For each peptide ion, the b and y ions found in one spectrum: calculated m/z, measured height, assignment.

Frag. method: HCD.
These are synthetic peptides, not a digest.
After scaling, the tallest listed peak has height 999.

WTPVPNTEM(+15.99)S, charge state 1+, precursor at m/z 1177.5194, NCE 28
253.0853	20	y2
288.1343	30	b2
385.1870	10	b3
483.1755	30	y4
484.2554	30	b4
694.2712	999	y6
793.3397	10	y7
890.3924	290	y8
991.4401	20	y9

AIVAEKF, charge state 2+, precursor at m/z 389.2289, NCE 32
166.0863	263	y1
185.1284	683	b2
284.1969	66	b3
294.1812	999	y2
423.2238	263	y3
494.2609	539	y4
593.3293	565	y5

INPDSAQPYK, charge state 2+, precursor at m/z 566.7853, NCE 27
147.1128	20	y1
228.1343	360	b2
407.2289	130	y3
453.2218	999	y8(2+)
510.2433	90	y9(2+)
535.2875	20	y4
606.3246	20	y5
693.3566	90	y6
808.3835	70	y7
905.4363	889	y8
1019.4792	30	y9